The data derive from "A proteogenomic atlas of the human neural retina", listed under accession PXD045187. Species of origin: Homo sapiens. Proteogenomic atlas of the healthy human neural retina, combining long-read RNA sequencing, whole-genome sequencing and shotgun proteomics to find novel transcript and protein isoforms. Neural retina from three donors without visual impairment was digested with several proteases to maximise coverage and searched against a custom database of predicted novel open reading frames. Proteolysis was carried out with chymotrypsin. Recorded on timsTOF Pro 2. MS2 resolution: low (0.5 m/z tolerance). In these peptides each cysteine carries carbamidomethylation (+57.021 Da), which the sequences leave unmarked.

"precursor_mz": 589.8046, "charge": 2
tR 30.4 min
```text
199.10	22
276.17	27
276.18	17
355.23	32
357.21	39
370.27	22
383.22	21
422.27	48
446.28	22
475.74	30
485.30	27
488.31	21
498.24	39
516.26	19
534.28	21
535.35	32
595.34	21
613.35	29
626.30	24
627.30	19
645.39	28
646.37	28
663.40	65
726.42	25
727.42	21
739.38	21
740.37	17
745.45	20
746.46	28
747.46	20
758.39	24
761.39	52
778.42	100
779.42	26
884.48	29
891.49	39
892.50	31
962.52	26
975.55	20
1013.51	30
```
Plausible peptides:
1. ESALDQLKQF (firm, 99%)
Mods: none
Calculated mass: 1177.5979 Da
Matched intensity: 54%
Backbone bonds with an ion: 7 of 9
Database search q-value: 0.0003
Protein match: Transaldolase (TALDO1, P37837)
Cleavage: one end was not made by the enzyme
Order not fixed by the main ion series: E1-S2, K8-Q9
Annotated peaks:
```text
199.10	22 [b2-H2O]
276.17	27 [y2-H2O]
276.18	17 [none]
355.23	32 [none]
357.21	39 [none]
370.27	22 [none]
383.22	21 [b4-H2O]
422.27	48 [y3]
446.28	22 [y7++]
475.74	30 [none]
485.30	27 [none]
488.31	21 [none]
498.24	39 [b5-H2O]
516.26	19 [b5]
534.28	21 [none]
535.35	32 [y4]
595.34	21 [none]
613.35	29 [none]
626.30	24 [b6-H2O]
627.30	19 [none]
645.39	28 [y5-H2O]
646.37	28 [none]
663.40	65 [y5]
726.42	25 [none]
727.42	21 [none]
739.38	21 [b7-H2O]
740.37	17 [none]
745.45	20 [none]
746.46	28 [none]
747.46	20 [none]
758.39	24 [none]
761.39	52 [y6-NH3]
778.42	100 [y6]
779.42	26 [y6 isotope]
884.48	29 [none]
891.49	39 [y7]
892.50	31 [none]
962.52	26 [y8]
975.55	20 [none]
1013.51	30 [b9]
```